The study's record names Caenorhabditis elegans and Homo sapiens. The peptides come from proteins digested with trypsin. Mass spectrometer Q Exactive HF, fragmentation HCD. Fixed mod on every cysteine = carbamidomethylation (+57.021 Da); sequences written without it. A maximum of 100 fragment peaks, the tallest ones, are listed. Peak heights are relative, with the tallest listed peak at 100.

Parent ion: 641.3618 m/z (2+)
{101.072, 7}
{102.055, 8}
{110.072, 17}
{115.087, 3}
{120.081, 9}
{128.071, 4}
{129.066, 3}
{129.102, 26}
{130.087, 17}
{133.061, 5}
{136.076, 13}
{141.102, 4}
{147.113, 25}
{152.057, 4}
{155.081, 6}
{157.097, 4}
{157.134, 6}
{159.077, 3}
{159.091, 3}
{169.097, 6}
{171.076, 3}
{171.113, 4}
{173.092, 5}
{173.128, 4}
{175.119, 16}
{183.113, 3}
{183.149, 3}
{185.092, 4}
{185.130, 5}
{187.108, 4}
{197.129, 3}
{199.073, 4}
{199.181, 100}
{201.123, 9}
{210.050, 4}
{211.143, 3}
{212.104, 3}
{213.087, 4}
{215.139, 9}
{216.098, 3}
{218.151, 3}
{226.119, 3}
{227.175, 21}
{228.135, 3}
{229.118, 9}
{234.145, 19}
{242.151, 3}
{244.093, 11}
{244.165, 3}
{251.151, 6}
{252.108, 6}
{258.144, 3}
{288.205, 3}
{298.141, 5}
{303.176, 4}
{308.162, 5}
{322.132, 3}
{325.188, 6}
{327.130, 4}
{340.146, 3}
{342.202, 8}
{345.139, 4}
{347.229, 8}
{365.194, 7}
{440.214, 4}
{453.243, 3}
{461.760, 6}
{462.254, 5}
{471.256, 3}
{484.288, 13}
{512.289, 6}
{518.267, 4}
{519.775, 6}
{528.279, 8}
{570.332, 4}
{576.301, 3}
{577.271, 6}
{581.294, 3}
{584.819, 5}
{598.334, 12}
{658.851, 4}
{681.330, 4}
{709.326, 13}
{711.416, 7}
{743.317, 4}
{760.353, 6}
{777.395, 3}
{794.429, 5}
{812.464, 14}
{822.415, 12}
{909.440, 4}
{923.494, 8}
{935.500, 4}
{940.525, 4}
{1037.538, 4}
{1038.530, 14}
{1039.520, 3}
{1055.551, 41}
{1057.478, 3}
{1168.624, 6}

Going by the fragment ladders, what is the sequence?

Precursor m/z 641.3618, charge 2+, neutral mass 1280.709 Da.

With water plus a proton (19.018) as the starting point, the y ladder from the C-terminus reads:
y1 147.113: +128.095 = K
y2 234.145: +87.032 = S
y3 347.229: +113.084 = L/I
y4 484.288: +137.059 = H
y5 598.334: +114.046 = N
y6 711.416: +113.082 = L/I
y7 812.464: +101.048 = T
y8 940.525: +128.061 = Q
y9 1055.551: +115.026 = D
y10 1168.624: +113.073 = L/I
Going from the last y ion to the whole peptide (MH+): 113.09 = L/I

b series from the N-terminal end, starting value H+ (1.007):
b2 227.175: +226.168 = a mass that would fit L/I + L/I
b3 342.202: +115.027 = D
b? 935.500: +593.298 = an unread stretch
End of the b ladder to MH+ - H2O: 328.21 = an unread stretch

The matching peptide is IIDQTLNHLSK; 1280.709 Da is its calculated mass. The ladders do not distinguish L from I.

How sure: near certain, 99%
Assignments:
imm(Q) 101.072
imm(H) 110.072
y(1)-H2O 129.102
y(1)-NH3 130.087
y(1) 147.113
internal LS-CO 173.128
internal LS-H2O 183.113
internal TL-H2O 197.129
a(2) 199.181
internal LS 201.123
internal TL 215.139
internal DQ-CO 216.098
b(2) 227.175
internal LN 228.135
internal ID 229.118
y(2) 234.145
internal DQ 244.093
internal HL 251.151
internal NH 252.108
internal DQT-H2O 327.130
b(3) 342.202
internal DQT 345.139
y(3) 347.229
internal LNH 365.194
y(8)-H2O 2+ 461.760
y(8)-NH3 2+ 462.254
y(4) 484.288
y(9) 2+ 528.279
y(10)-NH3 2+ 576.301
y(10) 2+ 584.819
y(5) 598.334
y(6) 711.416
y(7) 812.464
y(8)-NH3 923.494
b(8) 935.500
y(8) 940.525
y(9)-H2O 1037.538
y(9)-NH3 1038.530
y(9) 1055.551
y(10) 1168.624